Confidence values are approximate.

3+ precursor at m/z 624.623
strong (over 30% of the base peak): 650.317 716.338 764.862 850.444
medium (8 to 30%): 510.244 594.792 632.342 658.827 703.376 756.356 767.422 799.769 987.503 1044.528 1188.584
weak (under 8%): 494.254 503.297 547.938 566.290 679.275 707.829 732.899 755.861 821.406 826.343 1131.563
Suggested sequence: DDLPDQGSGHFAETVQR
Estimated confidence: 99%
Other contenders: none
Formula: C78H118N24O30
Calculated mass: 1870.8446 Da
Backbone bonds with an ion: 12 of 16
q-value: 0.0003
Precursor neutral mass: 1870.847 Da
Order not shown by the fragments: T14-R17
Identified fragments:
y4: 503.297
y5: 632.342
y6: 703.376
y7: 850.444
y8: 987.503
y8++: 494.254
y9: 1044.528
y10: 1131.563
y10++: 566.290
y11: 1188.584
y11++: 594.792
y12++: 658.827
y13++: 716.338
y14++: 764.862
y14+++: 510.244
y15++: 821.406
y15+++: 547.938
y12-NH3++: 650.317
y13-NH3++: 707.829
y14-H2O++: 755.861
y14-NH3++: 756.356

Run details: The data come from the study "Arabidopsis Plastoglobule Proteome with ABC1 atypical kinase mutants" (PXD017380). The sample was prepared from Arabidopsis thaliana. The sample: strain: Col-0; time: 2.5 weeks growth; medium: soil, 16 hour photoperiod. Protease: trypsin. Spectrometer: Q Exactive.